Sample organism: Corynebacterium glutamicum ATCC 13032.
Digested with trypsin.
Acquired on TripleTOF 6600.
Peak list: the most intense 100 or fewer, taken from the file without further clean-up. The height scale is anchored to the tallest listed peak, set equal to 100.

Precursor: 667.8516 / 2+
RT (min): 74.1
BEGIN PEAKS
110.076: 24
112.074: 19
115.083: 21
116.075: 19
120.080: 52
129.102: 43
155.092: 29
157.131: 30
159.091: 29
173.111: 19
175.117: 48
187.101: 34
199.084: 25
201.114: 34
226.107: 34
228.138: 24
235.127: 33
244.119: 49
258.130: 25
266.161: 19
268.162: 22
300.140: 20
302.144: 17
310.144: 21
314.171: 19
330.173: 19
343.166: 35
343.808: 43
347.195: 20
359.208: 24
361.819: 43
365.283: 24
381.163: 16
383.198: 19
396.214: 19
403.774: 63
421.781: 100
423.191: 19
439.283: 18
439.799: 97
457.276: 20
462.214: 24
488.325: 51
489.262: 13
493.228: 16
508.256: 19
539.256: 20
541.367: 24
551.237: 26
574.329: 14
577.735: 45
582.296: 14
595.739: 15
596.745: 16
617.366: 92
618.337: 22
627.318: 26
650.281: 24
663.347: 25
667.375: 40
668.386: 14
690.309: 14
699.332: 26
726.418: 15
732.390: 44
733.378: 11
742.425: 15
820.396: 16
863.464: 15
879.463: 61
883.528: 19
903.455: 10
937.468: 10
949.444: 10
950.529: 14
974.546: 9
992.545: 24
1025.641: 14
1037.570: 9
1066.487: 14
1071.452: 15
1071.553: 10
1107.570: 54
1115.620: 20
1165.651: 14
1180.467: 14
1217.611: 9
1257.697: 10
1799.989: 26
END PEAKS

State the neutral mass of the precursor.
1333.689 Da [(m/z − 1.00728) × 2].

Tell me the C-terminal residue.
Arginine (R).

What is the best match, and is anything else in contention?
VQDIFDESILR - 99%

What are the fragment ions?
y1 175.117
y4 488.325
y5 617.366
y6 732.390
y7 879.463
y8 992.545
y9 1107.570
b2 228.138
b3 343.166
y8-H2O 974.546
y10-H2O 1217.611
immonium F 120.080